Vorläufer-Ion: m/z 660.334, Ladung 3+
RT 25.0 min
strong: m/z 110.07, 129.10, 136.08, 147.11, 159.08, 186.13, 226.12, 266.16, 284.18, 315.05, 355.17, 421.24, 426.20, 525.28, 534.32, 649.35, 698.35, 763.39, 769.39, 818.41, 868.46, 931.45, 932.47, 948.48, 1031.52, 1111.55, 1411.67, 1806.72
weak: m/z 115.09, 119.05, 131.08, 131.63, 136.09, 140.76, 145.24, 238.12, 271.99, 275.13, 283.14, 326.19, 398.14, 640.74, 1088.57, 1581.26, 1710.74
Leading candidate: ASGKPQEAVYGQNDIHHK, probability 99%
Chemical formula: C85H131N27O28
Monoisotopic mass: 1977.9657 Da
Matched intensity: 87%
Protein's organism: Homo sapiens
Observed mass: 1977.980 Da
Matched peaks:
y1-H2O	129.10
b8	769.39
immonium Y	136.08
b9	868.46
y9	1111.55
y8	948.48
int GK	186.13
y2	284.18
y3	421.24
b7	698.35
int PQEA	426.20
int PQ	226.12
y6	763.39
y14^2	818.41
int PQE	355.17
int PQEAV	525.28
y4	534.32
immonium H	110.07
y2-H2O	266.16
y5	649.35
y8-NH3	931.45
b2	159.08
y1	147.11
b4-H2O	326.19
int HH	275.13
a2	131.08

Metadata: This sample is of Homo sapiens origin. Fragmented by HCD.